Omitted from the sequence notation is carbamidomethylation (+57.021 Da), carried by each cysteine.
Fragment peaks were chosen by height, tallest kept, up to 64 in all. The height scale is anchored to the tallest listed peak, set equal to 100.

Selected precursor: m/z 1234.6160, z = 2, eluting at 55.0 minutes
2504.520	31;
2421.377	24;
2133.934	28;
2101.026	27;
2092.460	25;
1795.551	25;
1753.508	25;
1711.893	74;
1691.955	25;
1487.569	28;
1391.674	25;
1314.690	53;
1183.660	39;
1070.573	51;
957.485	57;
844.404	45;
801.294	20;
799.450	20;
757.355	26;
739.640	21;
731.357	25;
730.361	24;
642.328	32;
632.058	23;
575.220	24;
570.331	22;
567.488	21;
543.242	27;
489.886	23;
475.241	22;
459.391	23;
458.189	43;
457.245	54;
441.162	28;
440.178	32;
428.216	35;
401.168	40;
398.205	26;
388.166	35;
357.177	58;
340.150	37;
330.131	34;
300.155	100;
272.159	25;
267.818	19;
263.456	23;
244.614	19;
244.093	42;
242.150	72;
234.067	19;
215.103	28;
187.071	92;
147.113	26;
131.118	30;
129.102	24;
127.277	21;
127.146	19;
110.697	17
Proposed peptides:
- DALQDVDPATQMLLLNCLYFK [very strong]
Mods: only the fixed ones; Matched intensity: 50%; Bonds covered: 14 of 20; Order not shown by the fragments: D1-A2, V6-D7, P8-Q11, Y19-F20
Peak labels:
2504.520	31 [?];
2421.377	24 [?];
2133.934	28 [?];
2101.026	27 [?];
2092.460	25 [?];
1795.551	25 [?];
1753.508	25 [?];
1711.893	74 [y14];
1691.955	25 [?];
1487.569	28 [?];
1391.674	25 [?];
1314.690	53 [y10];
1183.660	39 [y9];
1070.573	51 [y8];
957.485	57 [y7];
844.404	45 [y6];
801.294	20 [?];
799.450	20 [?];
757.355	26 [?];
739.640	21 [?];
731.357	25 [?];
730.361	24 [y5];
642.328	32 [PATQML internal];
632.058	23 [?];
575.220	24 [?];
570.331	22 [y4];
567.488	21 [?];
543.242	27 [b5];
489.886	23 [?];
475.241	22 [?];
459.391	23 [?];
458.189	43 [QDVD internal];
457.245	54 [y3];
441.162	28 [?];
440.178	32 [?];
428.216	35 [b4];
401.168	40 [?];
398.205	26 [PATQ internal];
388.166	35 [LNC internal];
357.177	58 [LQD internal];
340.150	37 [?];
330.131	34 [DVD internal];
300.155	100 [b3];
272.159	25 [a3];
267.818	19 [?];
263.456	23 [?];
244.614	19 [?];
244.093	42 [?];
242.150	72 [?];
234.067	19 [?];
215.103	28 [?];
187.071	92 [b2];
147.113	26 [y1];
131.118	30 [?];
129.102	24 [y1-H2O];
127.277	21 [?];
127.146	19 [?];
110.697	17 [?]

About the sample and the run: Digestion protease: trypsin. The data come from Q Exactive.